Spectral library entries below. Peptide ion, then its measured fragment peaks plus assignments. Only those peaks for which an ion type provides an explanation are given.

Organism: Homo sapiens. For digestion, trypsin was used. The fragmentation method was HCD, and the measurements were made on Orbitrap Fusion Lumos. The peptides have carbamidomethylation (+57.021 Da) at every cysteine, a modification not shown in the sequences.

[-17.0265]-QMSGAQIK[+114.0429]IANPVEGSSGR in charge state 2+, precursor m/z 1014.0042
175.120|636 = y1;
257.124|890 = internal GAQ;
319.170|1039 = y3;
344.158|873 = internal SGAQ;
356.229|786 = internal IK[+114.0429];
369.123|1207 = b4-H2O;
387.133|2437 = b4;
430.178|974 = a5;
458.172|5273 = b5;
463.229|1699 = y5;
586.228|3855 = b6;
592.268|1687 = y6;
699.315|2920 = b7;
788.391|7534 = y8;
902.432|5786 = y9;
973.469|10000 = y10;
1086.555|6768 = y11;
1328.687|5659 = y12;
1329.698|6357 = y12 iso1;
1441.777|2808 = y13
Match confidence: almost certain